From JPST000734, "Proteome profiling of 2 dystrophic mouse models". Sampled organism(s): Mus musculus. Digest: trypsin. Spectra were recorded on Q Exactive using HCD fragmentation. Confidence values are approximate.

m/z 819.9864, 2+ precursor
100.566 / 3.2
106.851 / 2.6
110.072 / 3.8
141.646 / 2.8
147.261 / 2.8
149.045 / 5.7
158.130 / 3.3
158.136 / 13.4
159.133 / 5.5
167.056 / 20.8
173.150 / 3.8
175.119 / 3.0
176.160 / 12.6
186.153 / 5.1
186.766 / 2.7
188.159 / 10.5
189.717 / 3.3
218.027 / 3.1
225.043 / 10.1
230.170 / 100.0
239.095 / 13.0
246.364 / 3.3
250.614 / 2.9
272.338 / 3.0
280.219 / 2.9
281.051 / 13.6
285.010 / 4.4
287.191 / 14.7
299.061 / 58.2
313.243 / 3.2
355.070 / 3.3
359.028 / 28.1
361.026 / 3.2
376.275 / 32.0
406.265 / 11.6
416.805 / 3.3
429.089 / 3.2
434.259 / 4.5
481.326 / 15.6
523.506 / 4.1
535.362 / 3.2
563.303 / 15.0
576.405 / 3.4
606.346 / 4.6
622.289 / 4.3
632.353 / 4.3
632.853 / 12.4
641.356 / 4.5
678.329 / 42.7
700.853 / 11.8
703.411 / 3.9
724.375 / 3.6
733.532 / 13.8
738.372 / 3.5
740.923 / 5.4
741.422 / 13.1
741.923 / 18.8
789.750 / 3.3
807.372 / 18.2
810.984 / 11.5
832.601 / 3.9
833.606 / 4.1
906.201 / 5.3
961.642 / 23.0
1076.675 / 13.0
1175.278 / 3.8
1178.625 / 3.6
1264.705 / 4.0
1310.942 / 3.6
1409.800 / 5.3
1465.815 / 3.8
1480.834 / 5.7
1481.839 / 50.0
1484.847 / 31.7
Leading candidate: (+229.16)-GFEDEVK(+229.16)K(+229.16)
Match probability: 0.99
Modifications: a TMT 6/10/11-plex tag on the N-terminus, a TMT 6/10/11-plex tag on K7 and a TMT 6/10/11-plex tag on K8
Formula: C66[13C]12H126N13[15N]3O21
Calculated mass: 1637.9597 Da
Error: -0.9 ppm
Intensity explained: 41%
Bonds covered: 7 of 7
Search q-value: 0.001
Organism: Mus musculus
Observed mass: 1637.958 Da
Fragment matches:
230.170	tag ion
287.191	b1
376.275	y1
406.265	a2
434.259	b2
481.326	y4++
563.303	b3
632.353	b7++
678.329	b4
733.532	y2
807.372	b5
810.984	p-H2O++
832.601	y3
833.606	y3 M+1
961.642	y4
1076.675	y5